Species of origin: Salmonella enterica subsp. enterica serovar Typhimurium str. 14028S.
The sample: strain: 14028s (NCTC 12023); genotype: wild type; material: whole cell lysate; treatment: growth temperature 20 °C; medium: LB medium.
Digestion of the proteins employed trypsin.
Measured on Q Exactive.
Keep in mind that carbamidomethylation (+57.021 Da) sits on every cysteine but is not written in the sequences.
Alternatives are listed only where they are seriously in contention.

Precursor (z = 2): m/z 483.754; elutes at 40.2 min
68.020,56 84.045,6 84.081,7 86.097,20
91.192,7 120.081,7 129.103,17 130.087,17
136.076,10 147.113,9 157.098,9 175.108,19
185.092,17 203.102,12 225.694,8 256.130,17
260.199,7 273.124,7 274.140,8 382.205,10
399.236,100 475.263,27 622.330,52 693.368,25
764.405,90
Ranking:
1. TTAAFGTAAR | 0.90
Modifications: none; Calculated monoisotopic mass: 965.4930 Da; Share of listed intensity explained: 49%; Backbone bonds with an ion: 4 of 9; Precursor neutral mass: 965.493 Da; Stretches of unproven order: G6-R10
Identified fragments:
y8: 764.405
y6: 622.330
y5: 475.263
y7: 693.368
a2: 175.108
b3-H2O: 256.130
b2-H2O: 185.092
b2: 203.102
b3: 274.140
immonium F: 120.081